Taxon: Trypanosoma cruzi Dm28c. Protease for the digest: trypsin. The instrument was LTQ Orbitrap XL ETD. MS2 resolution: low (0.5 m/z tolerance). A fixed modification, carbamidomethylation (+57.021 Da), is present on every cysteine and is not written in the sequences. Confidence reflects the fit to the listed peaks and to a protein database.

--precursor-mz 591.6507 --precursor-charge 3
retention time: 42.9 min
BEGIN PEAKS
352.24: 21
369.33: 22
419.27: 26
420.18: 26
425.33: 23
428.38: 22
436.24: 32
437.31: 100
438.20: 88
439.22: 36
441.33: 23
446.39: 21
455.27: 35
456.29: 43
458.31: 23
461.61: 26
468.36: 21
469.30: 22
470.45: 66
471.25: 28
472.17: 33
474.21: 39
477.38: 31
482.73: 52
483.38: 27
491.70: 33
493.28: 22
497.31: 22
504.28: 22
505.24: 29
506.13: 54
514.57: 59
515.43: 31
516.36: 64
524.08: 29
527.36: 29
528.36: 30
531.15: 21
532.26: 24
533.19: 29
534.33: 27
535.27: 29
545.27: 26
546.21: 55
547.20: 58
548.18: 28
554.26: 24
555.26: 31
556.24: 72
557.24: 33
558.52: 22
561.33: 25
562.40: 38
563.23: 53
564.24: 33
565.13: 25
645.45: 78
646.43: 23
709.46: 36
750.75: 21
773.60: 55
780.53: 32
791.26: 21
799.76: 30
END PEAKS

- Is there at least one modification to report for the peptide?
  No modification to report.

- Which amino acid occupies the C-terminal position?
  Arginine, R.

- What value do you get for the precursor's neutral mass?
  In daltons, 1771.930, from (m/z − 1.00728) × 3.

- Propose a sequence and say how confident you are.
  * ELKDQLATTQEELVR (99%)

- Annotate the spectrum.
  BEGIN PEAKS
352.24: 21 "unassigned"
369.33: 22 "y3-H2O"
419.27: 26 "unassigned"
420.18: 26 "unassigned"
425.33: 23 "unassigned"
428.38: 22 "unassigned"
436.24: 32 "unassigned"
437.31: 100 "unassigned"
438.20: 88 "unassigned"
439.22: 36 "unassigned"
441.33: 23 "unassigned"
446.39: 21 "unassigned"
455.27: 35 "unassigned"
456.29: 43 "unassigned"
458.31: 23 "unassigned"
461.61: 26 "unassigned"
468.36: 21 "b4-H2O"
469.30: 22 "b4-NH3"
470.45: 66 "unassigned"
471.25: 28 "unassigned"
472.17: 33 "unassigned"
474.21: 39 "unassigned"
477.38: 31 "unassigned"
482.73: 52 "unassigned"
483.38: 27 "unassigned"
491.70: 33 "unassigned"
493.28: 22 "unassigned"
497.31: 22 "unassigned"
504.28: 22 "unassigned"
505.24: 29 "unassigned"
506.13: 54 "unassigned"
514.57: 59 "unassigned"
515.43: 31 "unassigned"
516.36: 64 "y4"
524.08: 29 "y9++"
527.36: 29 "unassigned"
528.36: 30 "unassigned"
531.15: 21 "unassigned"
532.26: 24 "unassigned"
533.19: 29 "unassigned"
534.33: 27 "unassigned"
535.27: 29 "unassigned"
545.27: 26 "unassigned"
546.21: 55 "unassigned"
547.20: 58 "unassigned"
548.18: 28 "unassigned"
554.26: 24 "unassigned"
555.26: 31 "unassigned"
556.24: 72 "unassigned"
557.24: 33 "unassigned"
558.52: 22 "unassigned"
561.33: 25 "unassigned"
562.40: 38 "unassigned"
563.23: 53 "unassigned"
564.24: 33 "unassigned"
565.13: 25 "unassigned"
645.45: 78 "y5"
646.43: 23 "y5 isotope"
709.46: 36 "unassigned"
750.75: 21 "b13++"
773.60: 55 "y6"
780.53: 32 "unassigned"
791.26: 21 "unassigned"
799.76: 30 "unassigned"
END PEAKS